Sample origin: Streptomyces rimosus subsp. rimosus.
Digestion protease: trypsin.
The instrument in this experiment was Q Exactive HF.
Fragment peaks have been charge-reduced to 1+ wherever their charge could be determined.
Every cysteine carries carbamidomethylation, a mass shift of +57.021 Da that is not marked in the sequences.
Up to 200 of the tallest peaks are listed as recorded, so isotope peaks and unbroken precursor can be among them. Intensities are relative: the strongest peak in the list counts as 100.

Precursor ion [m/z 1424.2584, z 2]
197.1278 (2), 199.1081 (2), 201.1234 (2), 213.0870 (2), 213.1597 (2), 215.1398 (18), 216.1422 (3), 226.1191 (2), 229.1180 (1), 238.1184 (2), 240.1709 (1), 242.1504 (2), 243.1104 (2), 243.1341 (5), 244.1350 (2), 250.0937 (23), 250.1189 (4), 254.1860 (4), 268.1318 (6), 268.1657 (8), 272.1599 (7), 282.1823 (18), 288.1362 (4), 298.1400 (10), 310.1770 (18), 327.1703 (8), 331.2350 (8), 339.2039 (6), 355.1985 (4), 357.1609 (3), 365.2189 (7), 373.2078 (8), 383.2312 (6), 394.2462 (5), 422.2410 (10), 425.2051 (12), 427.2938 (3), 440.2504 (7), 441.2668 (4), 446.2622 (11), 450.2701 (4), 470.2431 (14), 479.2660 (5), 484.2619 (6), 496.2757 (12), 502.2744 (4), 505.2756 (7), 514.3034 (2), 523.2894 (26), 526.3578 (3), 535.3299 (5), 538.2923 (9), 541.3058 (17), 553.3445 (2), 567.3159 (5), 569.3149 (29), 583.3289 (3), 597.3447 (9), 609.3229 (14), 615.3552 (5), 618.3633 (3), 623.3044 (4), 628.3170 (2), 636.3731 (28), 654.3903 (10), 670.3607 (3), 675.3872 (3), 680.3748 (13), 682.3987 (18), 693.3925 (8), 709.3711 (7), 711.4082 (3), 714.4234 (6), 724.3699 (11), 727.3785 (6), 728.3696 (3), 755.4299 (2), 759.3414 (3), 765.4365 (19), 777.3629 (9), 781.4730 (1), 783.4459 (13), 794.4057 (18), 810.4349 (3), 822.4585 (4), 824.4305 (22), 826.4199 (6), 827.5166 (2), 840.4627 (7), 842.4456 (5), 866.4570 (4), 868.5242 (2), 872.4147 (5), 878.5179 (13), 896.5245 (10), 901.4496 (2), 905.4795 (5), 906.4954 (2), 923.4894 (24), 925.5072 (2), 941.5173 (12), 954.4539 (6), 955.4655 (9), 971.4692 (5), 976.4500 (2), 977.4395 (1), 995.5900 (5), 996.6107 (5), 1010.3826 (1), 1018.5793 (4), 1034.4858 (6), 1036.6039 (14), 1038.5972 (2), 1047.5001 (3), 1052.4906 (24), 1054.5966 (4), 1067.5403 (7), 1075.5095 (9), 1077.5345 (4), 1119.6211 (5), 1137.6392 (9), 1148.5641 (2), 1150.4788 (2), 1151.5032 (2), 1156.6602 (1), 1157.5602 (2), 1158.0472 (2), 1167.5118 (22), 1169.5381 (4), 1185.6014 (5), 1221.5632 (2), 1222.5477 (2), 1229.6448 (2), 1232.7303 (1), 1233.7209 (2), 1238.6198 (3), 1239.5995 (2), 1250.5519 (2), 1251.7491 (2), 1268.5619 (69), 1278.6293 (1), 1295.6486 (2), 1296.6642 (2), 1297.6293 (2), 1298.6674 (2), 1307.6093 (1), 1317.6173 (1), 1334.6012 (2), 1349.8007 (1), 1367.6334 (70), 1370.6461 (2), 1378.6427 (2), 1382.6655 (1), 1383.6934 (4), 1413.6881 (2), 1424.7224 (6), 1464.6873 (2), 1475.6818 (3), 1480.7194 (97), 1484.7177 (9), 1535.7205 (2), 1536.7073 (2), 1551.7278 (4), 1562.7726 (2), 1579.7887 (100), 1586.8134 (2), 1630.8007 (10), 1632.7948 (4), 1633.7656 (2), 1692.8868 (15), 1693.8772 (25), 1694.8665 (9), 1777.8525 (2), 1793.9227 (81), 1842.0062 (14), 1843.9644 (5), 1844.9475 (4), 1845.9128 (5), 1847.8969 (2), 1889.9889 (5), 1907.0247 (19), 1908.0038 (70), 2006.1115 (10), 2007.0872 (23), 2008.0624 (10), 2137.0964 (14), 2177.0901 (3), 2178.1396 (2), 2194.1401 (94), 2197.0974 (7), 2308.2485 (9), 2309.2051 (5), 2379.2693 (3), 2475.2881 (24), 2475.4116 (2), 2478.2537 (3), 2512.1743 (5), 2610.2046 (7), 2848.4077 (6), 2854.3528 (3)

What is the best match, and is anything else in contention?
TIGTPAIGMVLTLVIVTDEENAYDALK 0.99

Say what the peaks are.
1579.79 y(14) | 1480.72 y(13) | 2194.14 y(20) | 1793.92 y(16) | 1367.63 y(12) | 1268.56 y(11) | 569.31 PAIGMV internal | 636.37 b(7)-H2O | 523.29 b(6)-H2O | 1693.88 y(15) 13C | 1052.49 y(9) | 923.49 b(10)-H2O | 2475.29 y(23) | 1167.51 y(10) | 824.43 b(9)-H2O | 1907.02 y(17) | 215.14 b(2) | 794.41 y(7) | 282.18 PAI internal | 541.31 b(6) | 1692.89 y(15) | 2137.10 y(19) | 470.24 PAIGM internal | 609.32 y(5) | 1036.60 b(11)-H2O | 680.37 y(6) | 941.52 b(10) | 446.26 y(4) | 654.39 b(7) | 1137.64 b(12)-H2O | 1694.87 y(15) 13C2 | 373.21 b(4) | 693.39 b(8)-H2O | 331.24 y(3) | 272.16 b(3) | 1034.49 y(9)-H2O | 383.23 TPAI internal | 339.20 PAIG internal | 1889.99 y(17)-NH3 | 842.45 b(9) | 1054.60 b(11) | 288.14 GMV internal | 355.20 b(4)-H2O | 2177.09 y(20)-NH3 | 427.29 VLTL internal | 711.41 b(8) | 216.14 b(2) 13C | 199.11 TP internal | 1229.64 y(23)-NH3²⁺ | 201.12 VT internal | 1150.48 y(10)-NH3 | 1250.55 y(11)-H2O | 1562.77 y(14)-NH3 | 242.15 AIG internal | 213.16 VL internal | 197.13 b(2)-H2O | 1349.80 b(14)-H2O

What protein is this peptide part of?
Glucose-6-phosphate dehydrogenase subunit (SRIMR7_31465, A0ABY3Z8Q1), residues 23 to 49.

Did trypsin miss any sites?
None were missed.

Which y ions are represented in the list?
y3, y4, y5, y6, y7, y9, y10, y11, y12, y13, y14, y15, y16, y17, y19, y20 and y23.

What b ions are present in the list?
b2, b3, b4, b6, b7, b8, b9, b10 and b11.